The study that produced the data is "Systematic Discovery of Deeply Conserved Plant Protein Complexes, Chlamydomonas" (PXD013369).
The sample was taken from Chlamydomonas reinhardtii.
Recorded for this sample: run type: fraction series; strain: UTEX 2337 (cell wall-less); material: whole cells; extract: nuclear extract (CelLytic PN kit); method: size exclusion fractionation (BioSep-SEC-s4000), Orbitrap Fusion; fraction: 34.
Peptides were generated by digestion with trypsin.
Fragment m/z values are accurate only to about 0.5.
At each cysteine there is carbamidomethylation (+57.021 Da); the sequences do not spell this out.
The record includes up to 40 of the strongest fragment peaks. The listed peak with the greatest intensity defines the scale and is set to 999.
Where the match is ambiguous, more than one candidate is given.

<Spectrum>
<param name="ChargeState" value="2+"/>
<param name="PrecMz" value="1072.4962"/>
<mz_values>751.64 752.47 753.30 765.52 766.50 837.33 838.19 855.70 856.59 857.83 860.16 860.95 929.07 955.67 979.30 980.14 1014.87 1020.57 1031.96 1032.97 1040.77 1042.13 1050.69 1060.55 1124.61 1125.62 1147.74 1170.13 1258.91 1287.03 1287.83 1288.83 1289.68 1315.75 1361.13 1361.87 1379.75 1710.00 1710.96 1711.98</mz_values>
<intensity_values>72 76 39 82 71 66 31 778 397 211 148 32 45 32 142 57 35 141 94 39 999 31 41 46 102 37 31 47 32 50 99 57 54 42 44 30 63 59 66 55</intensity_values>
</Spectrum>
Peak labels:
y6: 765.52
y9: 1020.57
y14: 1710.00
y14^2: 855.70
y15^2: 929.07
b9: 1124.61
b12: 1379.75
y11-NH3: 1287.83
b9 isotope: 1125.62
y11-NH3 isotope: 1288.83
y14 isotope: 1710.96
Top candidate: GMVFEEM[+15.9949]QRPGTPMYNIK
Conf.: 0.60
Precursor neutral mass: 2142.978 Da